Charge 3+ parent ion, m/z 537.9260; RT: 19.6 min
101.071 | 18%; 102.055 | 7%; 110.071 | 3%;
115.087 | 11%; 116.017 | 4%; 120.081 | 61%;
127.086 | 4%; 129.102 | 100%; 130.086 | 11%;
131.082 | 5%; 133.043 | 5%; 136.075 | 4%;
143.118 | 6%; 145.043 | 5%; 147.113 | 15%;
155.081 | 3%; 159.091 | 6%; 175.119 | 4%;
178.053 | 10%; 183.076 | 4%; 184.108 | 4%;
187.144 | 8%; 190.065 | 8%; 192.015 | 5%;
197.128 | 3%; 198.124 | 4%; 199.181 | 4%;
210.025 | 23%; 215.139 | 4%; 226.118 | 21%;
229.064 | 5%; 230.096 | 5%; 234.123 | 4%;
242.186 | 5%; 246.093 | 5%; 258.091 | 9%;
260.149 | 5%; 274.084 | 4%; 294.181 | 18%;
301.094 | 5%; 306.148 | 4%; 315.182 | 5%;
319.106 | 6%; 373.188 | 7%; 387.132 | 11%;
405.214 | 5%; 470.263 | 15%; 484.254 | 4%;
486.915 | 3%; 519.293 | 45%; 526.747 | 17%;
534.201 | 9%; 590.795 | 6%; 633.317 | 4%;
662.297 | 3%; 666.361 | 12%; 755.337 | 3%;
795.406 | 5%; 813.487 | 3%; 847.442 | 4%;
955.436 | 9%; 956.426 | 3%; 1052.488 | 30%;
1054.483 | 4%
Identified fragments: immonium Q = 101.07; immonium E = 102.06; immonium F = 120.08; y1-H2O = 129.10; y1-NH3 = 130.09; immonium C(cam) = 133.04; y1 = 147.11; a1 = 190.07; y4++ = 260.15; y2 = 294.18; b2-H2O = 301.09; b2 = 319.11; int. FPQ = 373.19; int. PC(cam)E = 387.13; y3-NH3 = 405.21; y4 = 519.29; y8++ = 526.75; int. PC(cam)EF = 534.20; y9++ = 590.80; y5 = 666.36; y6 = 795.41; y7 = 955.44; y8 = 1052.49
Peptide: (cam)-C(cam)TLKPC(cam)EFPQFK
Match confidence: moderate, 70%

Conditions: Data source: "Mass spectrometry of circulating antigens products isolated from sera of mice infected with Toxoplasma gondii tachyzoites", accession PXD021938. Serum collected 60 h post-infection was depleted of antibodies with Protein G agarose, immunoprecipitated with anti-ESA mouse serum on Protein G beads, separated by 10% SDS-PAGE, and analysed by LC-MS/MS on a Q Exactive HF. Sample details: organism: Mus musculus infected with Toxoplasma gondii; material: serum; treatment: infection with T. gondii RH tachyzoites; time: 60 h post-infection; extract: immunoprecipitation with anti-ESA mouse serum, SDS-PAGE. Peptides were produced with trypsin as the protease. Analysis was carried out on Q Exactive HF.